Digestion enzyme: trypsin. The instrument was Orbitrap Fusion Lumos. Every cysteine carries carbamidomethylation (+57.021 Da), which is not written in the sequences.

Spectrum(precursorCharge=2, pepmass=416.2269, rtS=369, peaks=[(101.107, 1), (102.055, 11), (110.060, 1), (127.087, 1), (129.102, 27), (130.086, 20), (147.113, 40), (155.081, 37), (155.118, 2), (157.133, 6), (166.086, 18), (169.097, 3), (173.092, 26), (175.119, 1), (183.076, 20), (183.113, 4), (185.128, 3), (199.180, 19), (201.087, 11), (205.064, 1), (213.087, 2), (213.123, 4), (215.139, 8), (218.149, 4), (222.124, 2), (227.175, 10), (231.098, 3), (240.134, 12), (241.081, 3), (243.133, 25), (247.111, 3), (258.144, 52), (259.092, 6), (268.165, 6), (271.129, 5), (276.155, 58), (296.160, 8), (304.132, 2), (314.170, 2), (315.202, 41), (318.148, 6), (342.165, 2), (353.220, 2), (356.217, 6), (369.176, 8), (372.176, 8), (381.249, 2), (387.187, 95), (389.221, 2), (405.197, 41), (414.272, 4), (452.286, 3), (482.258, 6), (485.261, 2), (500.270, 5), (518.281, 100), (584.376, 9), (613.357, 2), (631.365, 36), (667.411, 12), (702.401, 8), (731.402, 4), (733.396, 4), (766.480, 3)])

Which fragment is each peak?
101.107: immonium K, 102.055: a1, 129.102: y1-H2O, 130.086: y1-NH3, 147.113: y1, 157.133: internal-AL-CO, 173.092: a2, 183.076: b2-H2O, 185.128: internal-AL, 199.180: internal-LL-CO, 201.087: b2, 215.139: internal-LE-CO, 227.175: internal-LL, 231.098: internal-EE-CO, 241.081: internal-EE-H2O, 243.133: internal-LE, 258.144: y2-H2O, 259.092: internal-EE, 276.155: y2, 296.160: b3-H2O, 314.170: b3, 356.217: internal-LLE, 372.176: internal-LEE, 387.187: y3-H2O, 405.197: y3, 485.261: internal-LLEE, 500.270: y4-H2O, 518.281: y4, 613.357: y5-H2O, 631.365: y5, 702.401: y6

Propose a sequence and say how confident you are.
1. EALLEEK 0.99

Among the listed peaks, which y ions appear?
y1, y2, y3, y4, y5 and y6.